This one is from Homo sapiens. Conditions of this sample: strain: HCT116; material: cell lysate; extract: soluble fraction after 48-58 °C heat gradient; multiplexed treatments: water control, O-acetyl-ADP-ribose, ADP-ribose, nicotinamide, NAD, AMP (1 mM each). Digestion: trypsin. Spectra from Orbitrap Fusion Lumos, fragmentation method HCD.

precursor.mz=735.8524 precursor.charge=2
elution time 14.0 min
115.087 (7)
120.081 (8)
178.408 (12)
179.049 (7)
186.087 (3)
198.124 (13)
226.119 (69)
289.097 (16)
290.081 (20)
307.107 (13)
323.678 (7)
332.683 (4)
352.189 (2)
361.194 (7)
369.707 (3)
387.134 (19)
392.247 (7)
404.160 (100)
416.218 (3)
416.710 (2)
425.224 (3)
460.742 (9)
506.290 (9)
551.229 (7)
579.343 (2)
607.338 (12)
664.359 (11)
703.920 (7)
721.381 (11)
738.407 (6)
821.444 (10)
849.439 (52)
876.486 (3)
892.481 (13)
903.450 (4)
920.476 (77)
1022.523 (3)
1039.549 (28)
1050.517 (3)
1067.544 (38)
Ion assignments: 179.049 y1; 307.107 y2; 404.160 y3; 551.229 y4; 392.247 b1; 506.290 b2; 607.338 b3; 664.359 b4; 721.381 b5; 849.439 b6; 920.476 b7; 1067.544 b8; 289.097 y2-H2O; 290.081 y2-NH3; 387.134 y3-NH3; 903.450 b7-NH3; 1050.517 b8-NH3; 579.343 a3; 821.444 a6; 892.481 a7; 1039.549 a8; 186.087 int GQ; 198.124 int PQ-CO; 226.119 int PQ; 120.081 imm(F)
Candidates:
* (tmtpro)-SNTGGQAFPQC(cam) | 99%
Mods: a TMTpro tag on the N-terminus and carbamidomethylation on C11; Elemental formula: C55[13C]7H96N16[15N]2O21S; Calculated mass: 1469.6894 Da; Error: +0.6 ppm; Intensity explained: 87%; Cleavages seen: 10 of 10; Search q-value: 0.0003; Protein's organism: Homo sapiens; Observed mass: 1469.690 Da